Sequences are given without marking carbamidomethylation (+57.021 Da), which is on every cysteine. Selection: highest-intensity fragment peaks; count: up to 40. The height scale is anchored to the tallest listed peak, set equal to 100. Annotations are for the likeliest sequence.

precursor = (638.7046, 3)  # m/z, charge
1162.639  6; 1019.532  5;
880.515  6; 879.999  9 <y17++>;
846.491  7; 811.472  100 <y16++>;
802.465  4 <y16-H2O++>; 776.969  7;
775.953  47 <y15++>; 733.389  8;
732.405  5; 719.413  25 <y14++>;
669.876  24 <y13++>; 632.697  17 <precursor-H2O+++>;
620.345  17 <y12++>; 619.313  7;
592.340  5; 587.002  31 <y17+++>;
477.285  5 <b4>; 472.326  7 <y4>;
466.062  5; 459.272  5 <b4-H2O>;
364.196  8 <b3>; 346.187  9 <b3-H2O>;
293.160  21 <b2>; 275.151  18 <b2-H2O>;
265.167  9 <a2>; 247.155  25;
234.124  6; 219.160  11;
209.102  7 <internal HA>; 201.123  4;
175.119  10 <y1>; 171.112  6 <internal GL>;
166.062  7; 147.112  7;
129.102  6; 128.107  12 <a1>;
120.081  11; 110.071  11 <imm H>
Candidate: [+42.0106]-LHALVVGPGLGRDDALLR (confidence 90%)
Error: +3.8 ppm
Intensity explained: 75%
Protein's organism: Homo sapiens
Neutral mass: 1913.092 Da
Residues the ladder does not order: G7-D14, A15-L17

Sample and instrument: The sample under study is from Homo sapiens. Proteins were proteolysed with trypsin. Dissociation method: HCD.